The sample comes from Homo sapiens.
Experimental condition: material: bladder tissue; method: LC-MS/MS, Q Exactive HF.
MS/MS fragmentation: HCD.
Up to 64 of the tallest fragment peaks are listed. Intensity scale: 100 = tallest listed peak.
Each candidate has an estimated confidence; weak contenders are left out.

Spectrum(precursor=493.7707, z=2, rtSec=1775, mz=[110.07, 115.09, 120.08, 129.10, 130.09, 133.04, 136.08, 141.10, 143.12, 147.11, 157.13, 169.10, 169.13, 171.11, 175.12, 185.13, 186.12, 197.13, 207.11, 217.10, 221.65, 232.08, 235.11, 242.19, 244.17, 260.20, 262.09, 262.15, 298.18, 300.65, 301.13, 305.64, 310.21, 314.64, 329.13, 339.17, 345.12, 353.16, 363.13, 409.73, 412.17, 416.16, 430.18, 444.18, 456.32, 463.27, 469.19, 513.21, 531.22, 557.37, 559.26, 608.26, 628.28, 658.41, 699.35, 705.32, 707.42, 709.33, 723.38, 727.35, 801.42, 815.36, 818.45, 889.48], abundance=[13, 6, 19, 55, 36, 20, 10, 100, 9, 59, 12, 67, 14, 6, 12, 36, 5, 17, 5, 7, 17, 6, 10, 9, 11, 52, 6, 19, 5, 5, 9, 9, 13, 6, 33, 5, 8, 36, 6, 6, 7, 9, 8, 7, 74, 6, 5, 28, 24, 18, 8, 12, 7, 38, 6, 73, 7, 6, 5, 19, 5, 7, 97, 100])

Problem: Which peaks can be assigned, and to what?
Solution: y1 147.11 | y2 260.20 | y4 456.32 | y5 557.37 | y6 658.41 | y7 818.45 | y7++ 409.73 | y8 889.48 | b2 169.10 | b3 329.13 | b4 430.18 | b5 531.22 | b6 628.28 | b7 727.35 | y1-H2O 129.10 | y1-NH3 130.09 | y2-H2O 242.19 | y7-NH3 801.42 | b4-H2O 412.17 | b5-H2O 513.21 | b7-H2O 709.33 | a2 141.10 | a3 301.13 | a7 699.35 | int. PV-CO 169.13 | int. PV 197.13 | int. AC(cam) 232.08 | int. C(cam)T 262.09 | int. TPV 298.18 | int. PVL 310.21 | int. C(cam)TT-H2O 345.12 | int. C(cam)TT 363.13 | immonium C(cam) 133.04

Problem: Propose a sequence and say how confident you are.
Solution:
1. PAC(cam)TTPVLK - 99%

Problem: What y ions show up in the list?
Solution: y1, y2, y4, y5, y6, y7 and y8.

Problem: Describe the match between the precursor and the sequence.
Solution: The expected m/z is 493.7706, making the error +0.2 ppm.

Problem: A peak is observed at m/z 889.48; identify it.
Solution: Peak m/z 889.48 -> y8: the last 8 residues (ACTTPVLK), charge 1+.

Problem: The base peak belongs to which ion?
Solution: What appears at m/z 889.48 is y8, namely the last 8 residues (ACTTPVLK), charge 1+.